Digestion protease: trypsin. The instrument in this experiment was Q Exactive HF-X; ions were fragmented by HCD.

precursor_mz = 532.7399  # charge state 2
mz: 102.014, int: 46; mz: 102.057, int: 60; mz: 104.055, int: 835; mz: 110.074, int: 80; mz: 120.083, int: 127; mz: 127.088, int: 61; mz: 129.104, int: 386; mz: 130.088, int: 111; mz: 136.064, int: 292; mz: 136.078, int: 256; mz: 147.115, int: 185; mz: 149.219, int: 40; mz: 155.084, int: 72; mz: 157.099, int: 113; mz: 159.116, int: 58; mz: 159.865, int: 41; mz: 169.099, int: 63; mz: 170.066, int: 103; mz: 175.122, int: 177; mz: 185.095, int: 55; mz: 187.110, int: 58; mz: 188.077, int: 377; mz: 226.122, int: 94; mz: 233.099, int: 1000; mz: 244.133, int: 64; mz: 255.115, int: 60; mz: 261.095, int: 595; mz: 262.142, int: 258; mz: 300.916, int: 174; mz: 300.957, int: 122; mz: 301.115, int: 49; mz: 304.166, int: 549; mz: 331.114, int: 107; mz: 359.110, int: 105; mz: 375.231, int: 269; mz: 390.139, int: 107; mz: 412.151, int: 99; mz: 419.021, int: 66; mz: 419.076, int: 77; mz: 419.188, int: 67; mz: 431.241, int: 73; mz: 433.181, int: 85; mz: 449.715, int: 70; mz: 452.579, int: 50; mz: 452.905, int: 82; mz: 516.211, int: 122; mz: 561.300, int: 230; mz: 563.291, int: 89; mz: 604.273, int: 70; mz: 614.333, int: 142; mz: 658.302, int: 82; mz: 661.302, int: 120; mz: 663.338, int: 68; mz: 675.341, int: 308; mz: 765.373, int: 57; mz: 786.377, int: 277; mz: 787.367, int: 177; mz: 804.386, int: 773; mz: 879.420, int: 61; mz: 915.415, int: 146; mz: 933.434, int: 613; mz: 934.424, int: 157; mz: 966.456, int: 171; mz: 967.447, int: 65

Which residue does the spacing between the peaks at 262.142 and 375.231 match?
That is a gap of 113.089, so it matches leucine or isoleucine (L/I) (residue mass 113.084).

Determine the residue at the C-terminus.
K = lysine.

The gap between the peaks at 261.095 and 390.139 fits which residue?
They sit 129.044 apart, and that matches glutamate (E) (residue mass 129.043).

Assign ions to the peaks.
{"102.057": "imm(E)", "104.055": "imm(M)", "129.104": "y1-H2O", "130.088": "y1-NH3", "147.115": "y1", "233.099": "a2", "244.133": "y2-H2O", "261.095": "b2", "262.142": "y2", "375.231": "y3", "390.139": "b3", "561.300": "y5", "675.341": "y6", "786.377": "y7-H2O", "804.386": "y7", "915.415": "y8-H2O", "933.434": "y8"}

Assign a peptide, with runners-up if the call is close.
MEENGELDK (0.99)

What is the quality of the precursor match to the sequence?
m/z calculated: 532.7319. Resulting error: +15.1 ppm.

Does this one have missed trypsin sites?
Zero missed sites.